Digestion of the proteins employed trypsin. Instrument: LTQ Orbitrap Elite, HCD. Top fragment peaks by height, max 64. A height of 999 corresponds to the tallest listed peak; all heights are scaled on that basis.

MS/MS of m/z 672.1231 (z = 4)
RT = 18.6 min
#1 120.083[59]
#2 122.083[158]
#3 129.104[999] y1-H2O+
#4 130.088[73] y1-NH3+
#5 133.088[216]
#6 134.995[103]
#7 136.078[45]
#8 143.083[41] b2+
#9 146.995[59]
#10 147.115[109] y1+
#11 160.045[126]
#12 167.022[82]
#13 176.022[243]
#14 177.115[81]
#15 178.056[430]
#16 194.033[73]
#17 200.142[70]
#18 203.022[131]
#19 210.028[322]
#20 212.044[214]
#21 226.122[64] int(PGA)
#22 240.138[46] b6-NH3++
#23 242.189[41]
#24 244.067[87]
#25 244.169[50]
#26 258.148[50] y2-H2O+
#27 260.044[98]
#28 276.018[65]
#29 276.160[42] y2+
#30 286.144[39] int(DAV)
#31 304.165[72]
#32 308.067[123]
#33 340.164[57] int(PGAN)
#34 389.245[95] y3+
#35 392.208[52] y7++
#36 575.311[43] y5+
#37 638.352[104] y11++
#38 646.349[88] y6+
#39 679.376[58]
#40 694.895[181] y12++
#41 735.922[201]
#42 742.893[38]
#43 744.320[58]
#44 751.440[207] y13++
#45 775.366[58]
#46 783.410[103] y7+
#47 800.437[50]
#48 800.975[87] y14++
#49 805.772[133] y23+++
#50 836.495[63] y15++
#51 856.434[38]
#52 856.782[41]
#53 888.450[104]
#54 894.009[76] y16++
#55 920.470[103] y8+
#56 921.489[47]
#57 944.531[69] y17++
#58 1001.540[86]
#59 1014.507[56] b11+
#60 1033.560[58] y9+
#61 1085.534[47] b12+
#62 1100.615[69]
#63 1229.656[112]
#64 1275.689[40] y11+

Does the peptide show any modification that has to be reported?
No, nothing to report.

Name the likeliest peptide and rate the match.
AAKPGANSTTDAVLLNKLHHAADLEK, fairly confident